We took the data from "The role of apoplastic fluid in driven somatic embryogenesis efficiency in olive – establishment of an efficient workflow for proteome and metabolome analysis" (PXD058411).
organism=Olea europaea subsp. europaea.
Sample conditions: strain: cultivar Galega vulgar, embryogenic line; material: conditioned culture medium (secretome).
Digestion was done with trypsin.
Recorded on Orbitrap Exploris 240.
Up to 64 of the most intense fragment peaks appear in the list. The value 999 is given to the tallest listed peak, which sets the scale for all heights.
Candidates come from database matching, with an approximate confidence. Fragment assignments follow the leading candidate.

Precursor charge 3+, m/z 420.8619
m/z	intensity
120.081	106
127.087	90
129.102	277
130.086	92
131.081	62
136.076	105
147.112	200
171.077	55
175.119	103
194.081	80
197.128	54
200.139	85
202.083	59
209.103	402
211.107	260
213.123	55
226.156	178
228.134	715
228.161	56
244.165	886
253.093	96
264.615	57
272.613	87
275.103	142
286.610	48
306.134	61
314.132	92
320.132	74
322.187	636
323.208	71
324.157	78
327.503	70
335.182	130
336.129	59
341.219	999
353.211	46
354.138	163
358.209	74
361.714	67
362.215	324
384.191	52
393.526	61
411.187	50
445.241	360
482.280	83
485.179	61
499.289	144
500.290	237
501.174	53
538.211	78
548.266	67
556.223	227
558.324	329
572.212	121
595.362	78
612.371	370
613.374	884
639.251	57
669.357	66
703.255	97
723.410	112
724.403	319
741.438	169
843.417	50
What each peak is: 147.112 y1, 244.165 y2, 358.209 y3, 445.241 y4, 558.324 y5, 354.138 b3, 501.174 b4, 572.212 b5, 286.610 b5^2, 703.255 b6, 129.102 y1-H2O, 130.086 y1-NH3, 226.156 y2-H2O, 336.129 b3-H2O, 639.251 b6-CH4SO
Candidate: TDHM[Oxidation]AMISNPK
Assignment confidence: 55%
Competing matches: TDHMAM[Oxidation]ISNPK (45%)
The site of the modification is ambiguous.
Observed mass: 1259.564 Da